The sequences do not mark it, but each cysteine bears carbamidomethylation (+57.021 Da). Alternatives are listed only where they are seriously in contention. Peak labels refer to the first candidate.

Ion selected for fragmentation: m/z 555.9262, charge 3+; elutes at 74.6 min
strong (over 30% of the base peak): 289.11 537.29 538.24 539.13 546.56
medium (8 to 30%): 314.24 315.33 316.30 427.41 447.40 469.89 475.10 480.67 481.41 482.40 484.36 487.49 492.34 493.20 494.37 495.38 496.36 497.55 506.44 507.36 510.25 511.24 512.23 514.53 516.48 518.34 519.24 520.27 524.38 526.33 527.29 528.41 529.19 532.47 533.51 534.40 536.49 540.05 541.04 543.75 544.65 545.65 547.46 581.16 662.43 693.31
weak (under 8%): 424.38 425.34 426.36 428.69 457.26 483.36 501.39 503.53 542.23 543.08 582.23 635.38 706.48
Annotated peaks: none
First choice: unknown
Observed mass: 1664.757 Da

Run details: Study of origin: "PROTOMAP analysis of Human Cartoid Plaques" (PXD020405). The sample originates from Homo sapiens. Conditions of this sample: material: carotid atherosclerotic plaque tissue; clinical group: carotid atherosclerosis; method: SDS-PAGE in-gel tryptic digest, label-free LC-MS/MS; fraction: gel band 21. Proteolysis was carried out with trypsin. Precursor fragmentation: CID. Low-resolution MS/MS; allow 0.5 m/z on fragment masses.